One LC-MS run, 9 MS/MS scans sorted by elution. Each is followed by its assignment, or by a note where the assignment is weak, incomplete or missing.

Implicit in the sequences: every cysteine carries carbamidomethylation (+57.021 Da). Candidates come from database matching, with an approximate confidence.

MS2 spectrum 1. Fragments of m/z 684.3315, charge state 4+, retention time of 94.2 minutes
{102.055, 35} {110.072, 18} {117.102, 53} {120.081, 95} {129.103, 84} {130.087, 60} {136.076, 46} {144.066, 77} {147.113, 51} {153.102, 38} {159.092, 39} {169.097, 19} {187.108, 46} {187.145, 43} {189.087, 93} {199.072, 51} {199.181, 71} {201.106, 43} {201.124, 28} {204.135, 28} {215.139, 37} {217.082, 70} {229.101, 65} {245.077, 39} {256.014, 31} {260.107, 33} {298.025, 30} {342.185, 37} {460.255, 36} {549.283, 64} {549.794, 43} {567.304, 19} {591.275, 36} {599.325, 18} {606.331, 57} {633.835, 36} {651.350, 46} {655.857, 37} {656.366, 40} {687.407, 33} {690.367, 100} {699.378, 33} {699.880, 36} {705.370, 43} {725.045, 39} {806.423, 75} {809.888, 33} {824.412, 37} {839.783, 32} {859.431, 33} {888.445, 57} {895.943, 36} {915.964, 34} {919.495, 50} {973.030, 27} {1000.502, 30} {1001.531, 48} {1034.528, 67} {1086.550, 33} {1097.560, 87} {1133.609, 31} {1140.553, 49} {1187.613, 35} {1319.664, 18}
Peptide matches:
  DTDDVPM[+15.9949]ILVGNKCDLEDERVVGK picked at isotope +1 | 85%
Cleavages seen: 7 of 23
Stretches of unproven order: D1-T2, D3-I8, G11-D18, E19-V22
Peak assignments: 102.055: immonium E | 129.103: y1-H2O | 130.087: y1-NH3 | 147.113: y1 | 187.108: y2-NH3 | 189.087: a2 | 199.072: b2-H2O | 204.135: y2 | 217.082: b2 | 687.407: y6 | 809.888: y14^2 | 859.431: y15^2 | 915.964: y16^2

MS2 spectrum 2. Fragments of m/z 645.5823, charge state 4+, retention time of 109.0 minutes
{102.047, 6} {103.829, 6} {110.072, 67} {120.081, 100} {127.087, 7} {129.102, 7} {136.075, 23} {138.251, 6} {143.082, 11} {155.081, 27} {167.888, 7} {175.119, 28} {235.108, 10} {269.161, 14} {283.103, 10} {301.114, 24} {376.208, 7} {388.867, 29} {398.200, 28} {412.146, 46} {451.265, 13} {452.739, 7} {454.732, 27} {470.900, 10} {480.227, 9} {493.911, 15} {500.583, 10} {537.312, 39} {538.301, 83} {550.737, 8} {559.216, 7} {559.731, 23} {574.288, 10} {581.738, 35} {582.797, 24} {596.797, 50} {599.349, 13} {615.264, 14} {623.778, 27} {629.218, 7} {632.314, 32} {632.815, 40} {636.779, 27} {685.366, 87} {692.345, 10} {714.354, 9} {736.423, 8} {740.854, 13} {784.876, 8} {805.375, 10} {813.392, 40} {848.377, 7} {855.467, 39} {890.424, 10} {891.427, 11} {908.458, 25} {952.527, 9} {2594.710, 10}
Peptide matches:
  ERSLLHGDFHAFSAGPGLFSYIR picked at isotope +2 | 99%
Cleavages seen: 13 of 22
Organism: Homo sapiens
Stretches of unproven order: E1-L5, H6-D8, F9-H10, S13-A14, Y21-I22
Peak assignments: 110.072: immonium H | 120.081: immonium F | 127.087: GP-CO internal | 136.075: immonium Y | 155.081: GP internal | 175.119: y1 | 235.108: FS internal | 398.200: b10^3 | 451.265: y3 | 454.732: b8^2 | 470.900: b12^3 | 538.301: y4 | 596.797: b10^2 | 599.349: b5 | 632.314: b11^2 | 632.815: b11^2+i | 685.366: y5 | 740.854: b13-NH3^2 | 784.876: b14^2 | 813.392: b15^2 | 855.467: y7 | 890.424: b17^2 | 891.427: b8-NH3 | 908.458: b8 | 952.527: y8

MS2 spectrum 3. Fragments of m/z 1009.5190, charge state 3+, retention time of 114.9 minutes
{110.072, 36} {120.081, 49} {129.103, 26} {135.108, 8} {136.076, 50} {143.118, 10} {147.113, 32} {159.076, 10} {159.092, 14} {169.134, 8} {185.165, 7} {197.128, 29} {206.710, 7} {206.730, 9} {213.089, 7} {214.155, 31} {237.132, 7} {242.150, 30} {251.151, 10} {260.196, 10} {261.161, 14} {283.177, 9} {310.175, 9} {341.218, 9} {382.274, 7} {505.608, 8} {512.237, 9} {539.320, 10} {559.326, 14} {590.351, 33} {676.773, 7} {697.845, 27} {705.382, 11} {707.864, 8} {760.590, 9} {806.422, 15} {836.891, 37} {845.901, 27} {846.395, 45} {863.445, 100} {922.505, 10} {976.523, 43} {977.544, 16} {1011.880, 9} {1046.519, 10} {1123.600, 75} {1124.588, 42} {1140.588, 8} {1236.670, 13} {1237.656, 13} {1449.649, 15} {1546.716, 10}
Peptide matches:
  QIVVDRVEAEDGTYDVIFLGTDSGSVLK picked at isotope +1 | 90%
Cleavages seen: 12 of 27
Stretches of unproven order: Q1-I2, V4-D15, S23-V26
Peak assignments: 120.081: immonium F | 129.103: y1-H2O | 136.076: immonium Y | 147.113: y1 | 159.076: GT internal | 214.155: a2 | 242.150: b2 | 260.196: y2 | 261.161: IF internal | 341.218: b3 | 590.351: y6 | 697.845: b13-H2O^2 | 705.382: y7 | 806.422: y8 | 836.891: b15-H2O^2 | 845.901: b15^2 | 863.445: y9 | 922.505: b8-NH3 | 976.523: y10 | 1123.600: y11 | 1236.670: y12

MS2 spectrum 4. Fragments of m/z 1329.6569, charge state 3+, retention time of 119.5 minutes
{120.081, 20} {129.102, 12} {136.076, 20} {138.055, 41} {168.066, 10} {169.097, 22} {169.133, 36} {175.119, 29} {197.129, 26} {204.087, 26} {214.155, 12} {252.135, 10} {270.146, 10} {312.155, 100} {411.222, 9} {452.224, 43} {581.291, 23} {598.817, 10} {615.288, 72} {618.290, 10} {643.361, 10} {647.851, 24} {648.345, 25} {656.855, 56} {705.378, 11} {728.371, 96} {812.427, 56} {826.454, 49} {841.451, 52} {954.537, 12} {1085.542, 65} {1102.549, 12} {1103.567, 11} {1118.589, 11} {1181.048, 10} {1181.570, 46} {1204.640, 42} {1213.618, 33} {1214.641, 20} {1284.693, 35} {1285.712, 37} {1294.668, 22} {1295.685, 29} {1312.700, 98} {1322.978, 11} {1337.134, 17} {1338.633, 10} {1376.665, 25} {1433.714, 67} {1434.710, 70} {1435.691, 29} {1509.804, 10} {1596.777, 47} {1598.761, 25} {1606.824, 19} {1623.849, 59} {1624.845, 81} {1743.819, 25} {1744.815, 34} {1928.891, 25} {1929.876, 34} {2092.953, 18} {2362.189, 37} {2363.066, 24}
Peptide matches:
  QIWRIEGSDKVPVDPATYGQ[+0.9840]FYGGDSYIILYNYR picked at isotope +2 | 75%
  QIWRIEGSDKVPVDPATYGQFYGGDSYIILYNYR picked at isotope +3 | 10%
Organism: Bos taurus
Peak assignments under the best match: 120.081: immonium F | 136.076: immonium Y | 169.097: PA internal | 169.133: VP-CO internal | 175.119: y1 | 197.129: VP internal | 214.155: a2 | 252.135: PAT-H2O internal | 270.146: PAT internal | 312.155: PVD internal | 411.222: VPVD internal | 452.224: y3 | 581.291: PVDPAT internal | 598.817: b10-NH3^2 | 615.288: y4 | 647.851: b11-H2O^2 | 648.345: b11-NH3^2 | 656.855: b11^2 | 705.378: b12^2 | 728.371: y5 | 812.427: b14^2 | 826.454: b6 | 841.451: y6 | 954.537: y7 | 1085.542: b9 | 1181.570: y20^2 | 1204.640: y9 | 1213.618: b10 | 1294.668: b11-H2O | 1295.685: b11-NH3 | 1312.700: b11 | 1322.978: parent-H2O^3 | 1337.134: y23^2 | 1376.665: y11 | 1433.714: y12 | 1434.710: y12+i | 1596.777: y13 | 1606.824: b14-NH3 | 1623.849: b14 | 1624.845: b14+i | 1743.819: y14 | 1744.815: y14+i | 1929.876: y16 | 2092.953: y17

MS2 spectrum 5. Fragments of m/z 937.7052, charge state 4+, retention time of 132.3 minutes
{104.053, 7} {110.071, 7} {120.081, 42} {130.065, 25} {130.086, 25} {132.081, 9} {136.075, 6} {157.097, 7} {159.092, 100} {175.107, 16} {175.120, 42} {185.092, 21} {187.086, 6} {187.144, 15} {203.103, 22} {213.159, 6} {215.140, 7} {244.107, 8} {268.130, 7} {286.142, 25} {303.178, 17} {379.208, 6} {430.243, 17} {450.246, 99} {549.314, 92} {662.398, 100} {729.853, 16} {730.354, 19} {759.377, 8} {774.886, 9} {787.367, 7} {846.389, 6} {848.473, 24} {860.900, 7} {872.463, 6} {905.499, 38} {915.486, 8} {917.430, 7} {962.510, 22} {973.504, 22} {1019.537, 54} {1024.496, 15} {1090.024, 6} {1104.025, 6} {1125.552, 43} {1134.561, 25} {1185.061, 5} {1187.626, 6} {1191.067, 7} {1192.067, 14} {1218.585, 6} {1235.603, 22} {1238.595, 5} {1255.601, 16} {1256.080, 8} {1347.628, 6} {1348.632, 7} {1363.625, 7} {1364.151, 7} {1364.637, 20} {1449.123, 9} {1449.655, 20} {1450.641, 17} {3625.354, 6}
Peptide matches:
  TTTIFLNGNRERPLDVFCDMETDGGGWLVFQR picked at isotope +3 | 90%
Cleavages seen: 14 of 31
Stretches of unproven order: T3-N9, R10-D19
Peak assignments: 104.053: immonium M | 120.081: immonium F | 159.092: immonium W | 175.107: a2 | 175.120: y1 | 185.092: b2-H2O | 187.144: TI-CO internal | 203.103: b2 | 213.159: LV internal | 215.140: TI internal | 244.107: GW internal | 286.142: b3-H2O | 303.178: y2 | 450.246: y3 | 549.314: y4 | 662.398: y5 | 848.473: y6 | 905.499: y7 | 962.510: b9 | 1019.537: y9 | 1125.552: b19^2 | 1134.561: y10 | 1191.067: b20^2 | 1218.585: y11-NH3 | 1235.603: y11 | 1255.601: b21^2 | 1347.628: y12-NH3 | 1348.632: y12-NH3+i | 1363.625: b23^2 | 1364.637: y12

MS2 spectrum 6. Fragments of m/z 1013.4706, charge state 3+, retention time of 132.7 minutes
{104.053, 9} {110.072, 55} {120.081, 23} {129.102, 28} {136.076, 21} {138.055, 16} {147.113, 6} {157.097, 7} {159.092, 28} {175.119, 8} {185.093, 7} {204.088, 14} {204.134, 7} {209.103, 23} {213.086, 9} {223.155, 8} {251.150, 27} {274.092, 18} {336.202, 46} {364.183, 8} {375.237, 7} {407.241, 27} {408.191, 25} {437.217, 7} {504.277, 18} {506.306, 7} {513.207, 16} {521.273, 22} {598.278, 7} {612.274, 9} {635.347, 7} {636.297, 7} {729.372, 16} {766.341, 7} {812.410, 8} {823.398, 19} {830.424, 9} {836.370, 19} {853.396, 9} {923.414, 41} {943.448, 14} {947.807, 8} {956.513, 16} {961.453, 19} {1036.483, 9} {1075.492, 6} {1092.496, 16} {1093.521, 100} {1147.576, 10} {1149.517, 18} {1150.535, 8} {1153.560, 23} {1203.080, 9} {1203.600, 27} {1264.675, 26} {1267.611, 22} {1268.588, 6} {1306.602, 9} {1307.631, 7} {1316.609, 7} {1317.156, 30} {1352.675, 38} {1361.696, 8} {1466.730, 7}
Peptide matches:
  HLMSFLTMMGPSPDWNVGLSAEDLCTK picked at isotope +1 | 80%
  HLMSFLTMMGPSPDWN[+0.9840]VGLSAEDLCTK | 20%
Peak assignments under the best match: 104.053: immonium M | 110.072: immonium H | 120.081: immonium F | 129.102: y1-H2O | 147.113: y1 | 157.097: VG internal | 159.092: immonium W | 185.093: PS internal | 213.086: PD internal | 223.155: a2 | 251.150: b2 | 364.183: b3-H2O | 408.191: y3 | 513.207: PDWN internal | 521.273: y4 | 598.278: b5-H2O | 612.274: PDWNV internal | 636.297: y5 | 729.372: b6 | 812.410: b7-H2O | 830.424: b7 | 836.370: y7 | 923.414: y8 | 943.448: b8-H2O | 961.453: b8 | 1036.483: y9 | 1075.492: y10-H2O | 1092.496: b9 | 1093.521: y10 | 1149.517: b10 | 1306.602: b24-H2O^2

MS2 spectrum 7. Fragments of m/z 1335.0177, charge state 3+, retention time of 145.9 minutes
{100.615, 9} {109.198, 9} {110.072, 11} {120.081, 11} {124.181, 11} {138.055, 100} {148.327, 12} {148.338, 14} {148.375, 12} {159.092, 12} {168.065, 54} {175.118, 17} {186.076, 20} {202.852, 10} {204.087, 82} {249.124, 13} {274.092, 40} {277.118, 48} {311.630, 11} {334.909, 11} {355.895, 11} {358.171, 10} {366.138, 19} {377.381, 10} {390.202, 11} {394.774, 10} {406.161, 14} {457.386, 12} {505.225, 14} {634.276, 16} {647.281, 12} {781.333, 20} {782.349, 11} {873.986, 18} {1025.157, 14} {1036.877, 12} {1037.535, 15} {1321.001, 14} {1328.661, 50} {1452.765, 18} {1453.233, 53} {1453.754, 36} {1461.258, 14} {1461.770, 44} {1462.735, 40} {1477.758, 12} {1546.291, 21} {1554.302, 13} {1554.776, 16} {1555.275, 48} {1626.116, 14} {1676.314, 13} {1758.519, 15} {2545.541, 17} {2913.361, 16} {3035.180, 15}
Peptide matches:
  EFVEEFIWPAIQSSALYEDRYLLGTSLARPCIAR picked at isotope +2 | 60%
Peak assignments: 120.081: immonium F | 159.092: immonium W | 175.118: y1 | 249.124: a2 | 277.118: b2 | 358.171: b3-H2O | 390.202: EFI internal | 406.161: EEF internal | 505.225: b4 | 634.276: b5 | 781.333: b6 | 873.986: y15^2 | 1328.661: parent-NH3^3 | 1452.765: y26-NH3^2 | 1461.258: y26^2 | 1461.770: y26^2+i | 1554.302: y27^2

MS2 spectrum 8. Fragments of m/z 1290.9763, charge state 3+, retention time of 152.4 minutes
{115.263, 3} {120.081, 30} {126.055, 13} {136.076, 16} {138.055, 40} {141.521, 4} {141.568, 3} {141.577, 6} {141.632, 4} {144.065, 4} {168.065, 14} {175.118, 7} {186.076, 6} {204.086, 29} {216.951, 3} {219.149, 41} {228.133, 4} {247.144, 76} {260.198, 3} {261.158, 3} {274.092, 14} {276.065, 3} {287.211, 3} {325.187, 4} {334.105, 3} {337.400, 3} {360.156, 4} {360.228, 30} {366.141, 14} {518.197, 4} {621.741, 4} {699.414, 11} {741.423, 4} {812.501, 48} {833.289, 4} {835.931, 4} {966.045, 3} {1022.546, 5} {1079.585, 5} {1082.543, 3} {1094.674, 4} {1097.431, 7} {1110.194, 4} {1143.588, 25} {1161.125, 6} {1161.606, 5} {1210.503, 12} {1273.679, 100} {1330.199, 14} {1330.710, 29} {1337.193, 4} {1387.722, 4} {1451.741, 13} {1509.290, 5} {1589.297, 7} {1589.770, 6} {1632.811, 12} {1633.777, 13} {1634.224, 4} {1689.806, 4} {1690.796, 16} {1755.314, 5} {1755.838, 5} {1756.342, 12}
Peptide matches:
  VFIMDSCDELIPEYLN[+0.9840]FIRGVVDSEDLPLNISR picked at isotope +1 | 80%
  VFIMDSCDELIPEYLNFIRGVVDSEDLPLNISR picked at isotope +2 | 10%
Peak assignments under the best match: 120.081: immonium F | 136.076: immonium Y | 175.118: y1 | 219.149: a2 | 228.133: LN internal | 247.144: b2 | 261.158: FI internal | 276.065: CD internal | 325.187: PLN internal | 334.105: MDS internal | 360.228: b3 | 699.414: y6 | 812.501: y7 | 1079.585: y19^2 | 1097.431: b9 | 1143.588: y10 | 1161.125: y20^2 | 1210.503: b10 | 1330.710: y23^2 | 1451.741: y25^2 | 1509.290: y26^2 | 1589.297: y27^2 | 1632.811: y28^2 | 1755.838: y30^2 | 1756.342: y30^2+i

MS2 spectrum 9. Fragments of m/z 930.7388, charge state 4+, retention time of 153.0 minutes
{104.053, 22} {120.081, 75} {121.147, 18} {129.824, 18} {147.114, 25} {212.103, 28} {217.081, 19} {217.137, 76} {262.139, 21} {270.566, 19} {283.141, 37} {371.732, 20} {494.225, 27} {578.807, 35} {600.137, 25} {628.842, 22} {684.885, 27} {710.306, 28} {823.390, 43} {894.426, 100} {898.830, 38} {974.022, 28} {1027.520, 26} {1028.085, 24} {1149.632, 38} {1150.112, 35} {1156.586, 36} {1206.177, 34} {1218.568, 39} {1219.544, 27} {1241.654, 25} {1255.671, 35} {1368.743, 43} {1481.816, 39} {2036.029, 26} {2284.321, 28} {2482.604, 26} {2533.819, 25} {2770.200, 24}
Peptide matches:
  MLLVDELRDAVLLLFANKQDLPNAMAISEMTDK picked at isotope +2 | 85%
Cleavages seen: 13 of 32
Organism: Homo sapiens
Stretches of unproven order: M1-A10, L14-K18, Q19-D20, P22-M25, S28-E29, M30-T31
Peak assignments: 104.053: immonium M | 120.081: immonium F | 147.114: y1 | 212.103: PN internal | 217.081: SE internal | 217.137: a2 | 262.139: y2 | 283.141: PNA internal | 494.225: y4 | 578.807: b10^2 | 684.885: b12^2 | 710.306: y6 | 823.390: y7 | 894.426: y8 | 1028.085: b18^2 | 1149.632: b20^2 | 1156.586: b10 | 1206.177: b21^2 | 1255.671: b11 | 1368.743: b12 | 1481.816: b13

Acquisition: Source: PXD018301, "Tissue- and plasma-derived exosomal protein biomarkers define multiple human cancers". The study's record names Homo sapiens and Mus musculus. Exosomes from conditioned media were isolated by sequential centrifugation and 100,000 xg ultracentrifugation; proteins were reduced, alkylated, and digested with LysC/trypsin, desalted on C18, and analysed by nano-LC-MS/MS on Q Exactive instruments. The protease here was trypsin. Fragmentation technique: HCD.